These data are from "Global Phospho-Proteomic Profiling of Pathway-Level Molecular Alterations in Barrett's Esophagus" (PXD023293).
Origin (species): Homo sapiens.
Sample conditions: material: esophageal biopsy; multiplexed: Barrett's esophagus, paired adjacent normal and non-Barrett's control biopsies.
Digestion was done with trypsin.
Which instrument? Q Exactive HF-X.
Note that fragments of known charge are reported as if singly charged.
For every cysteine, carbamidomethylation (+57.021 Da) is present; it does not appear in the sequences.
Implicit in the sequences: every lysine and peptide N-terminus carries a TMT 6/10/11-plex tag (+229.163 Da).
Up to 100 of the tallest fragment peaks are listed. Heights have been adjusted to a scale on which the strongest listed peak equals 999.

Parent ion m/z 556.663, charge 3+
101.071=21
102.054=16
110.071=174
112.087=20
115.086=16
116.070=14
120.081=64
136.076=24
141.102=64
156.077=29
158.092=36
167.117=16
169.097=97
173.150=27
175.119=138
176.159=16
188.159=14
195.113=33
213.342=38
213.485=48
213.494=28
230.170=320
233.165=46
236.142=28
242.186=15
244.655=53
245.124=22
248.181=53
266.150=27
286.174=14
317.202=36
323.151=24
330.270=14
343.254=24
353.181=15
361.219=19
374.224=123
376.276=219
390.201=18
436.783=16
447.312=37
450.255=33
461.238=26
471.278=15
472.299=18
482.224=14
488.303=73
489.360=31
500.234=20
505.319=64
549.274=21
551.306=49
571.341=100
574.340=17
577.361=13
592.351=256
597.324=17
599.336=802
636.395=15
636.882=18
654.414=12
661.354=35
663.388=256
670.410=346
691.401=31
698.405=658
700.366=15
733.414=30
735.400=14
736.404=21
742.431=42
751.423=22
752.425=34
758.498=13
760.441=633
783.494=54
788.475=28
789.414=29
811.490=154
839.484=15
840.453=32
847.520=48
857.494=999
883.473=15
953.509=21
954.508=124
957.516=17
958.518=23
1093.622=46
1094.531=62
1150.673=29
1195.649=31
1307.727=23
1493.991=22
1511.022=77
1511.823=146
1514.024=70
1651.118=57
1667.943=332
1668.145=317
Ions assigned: 857.49 y6; 599.34 b4; 698.41 b5; 760.44 y5; 670.41 a5; 230.17 whole tag; 663.39 y4; 592.35 y3; 376.28 y1; 811.49 b6; 374.22 b2; 571.34 a4; 169.10 int. PA; 505.32 y2; 141.10 int. PA-CO; 783.49 a6; 742.43 y5-H2O; 317.20 b1; 195.11 int. PP; 266.15 int. PPA; 101.07 Imm-Q; 574.34 y3-H2O; 167.12 int. PP-CO; 102.05 Imm-E; 353.18 int. PPAS; 839.48 y6-H2O; 471.28 b3; 482.22 int. PPASE
Best candidate: SGPQVIPPASEK [almost certain, 99%]
Mods: only the fixed ones | Explained intensity: 63% | Cleavages seen: 11 of 11 | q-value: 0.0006 | Source protein: Beta/gamma crystallin domain-containing protein 1 (CRYBG1, Q9Y4K1) | Position in protein: 1025-1036 | Species: Homo sapiens | Observed mass: 1666.967 Da | Order not fixed by the main ion series: none